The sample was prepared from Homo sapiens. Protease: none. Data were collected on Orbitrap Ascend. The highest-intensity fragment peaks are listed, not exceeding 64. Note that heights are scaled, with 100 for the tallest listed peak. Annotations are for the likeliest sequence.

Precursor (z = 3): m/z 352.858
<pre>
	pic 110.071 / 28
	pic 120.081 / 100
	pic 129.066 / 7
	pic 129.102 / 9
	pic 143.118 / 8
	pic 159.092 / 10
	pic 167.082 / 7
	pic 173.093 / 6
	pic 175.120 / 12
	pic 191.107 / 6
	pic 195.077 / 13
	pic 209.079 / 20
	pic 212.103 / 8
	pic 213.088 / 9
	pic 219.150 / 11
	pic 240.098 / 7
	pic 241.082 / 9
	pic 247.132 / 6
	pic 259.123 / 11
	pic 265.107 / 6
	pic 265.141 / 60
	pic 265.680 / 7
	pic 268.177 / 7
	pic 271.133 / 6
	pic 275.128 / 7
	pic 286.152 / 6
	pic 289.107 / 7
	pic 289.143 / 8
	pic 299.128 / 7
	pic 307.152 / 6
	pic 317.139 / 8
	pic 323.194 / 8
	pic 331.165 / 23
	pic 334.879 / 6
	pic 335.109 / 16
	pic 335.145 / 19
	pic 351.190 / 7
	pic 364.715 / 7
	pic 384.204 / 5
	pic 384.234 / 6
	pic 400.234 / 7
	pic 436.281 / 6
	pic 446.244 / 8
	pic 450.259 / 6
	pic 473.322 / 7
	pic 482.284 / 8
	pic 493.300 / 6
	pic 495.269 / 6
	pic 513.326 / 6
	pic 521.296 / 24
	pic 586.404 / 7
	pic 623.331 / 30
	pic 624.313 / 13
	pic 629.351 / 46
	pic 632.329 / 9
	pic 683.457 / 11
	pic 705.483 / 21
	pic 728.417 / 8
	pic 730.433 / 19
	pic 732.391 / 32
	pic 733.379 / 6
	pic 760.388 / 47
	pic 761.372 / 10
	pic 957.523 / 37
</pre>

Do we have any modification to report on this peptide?
The answer is no.

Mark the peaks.
629.351: y5 | 728.417: y6 | 364.715: y6++ | 400.234: y7++ | 446.244: b8++ | 240.098: b2-H2O | 241.082: b2-NH3 | 623.331: b6-H2O | 624.313: b6-NH3 | 760.388: b7-H2O | 761.372: b7-NH3 | 351.190: internal-GRH | 384.234: internal-AVGR | 450.259: internal-VGRH | 110.071: immonium H | 120.081: immonium F

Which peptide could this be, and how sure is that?
QEAVGRHIF
Match confidence: 99%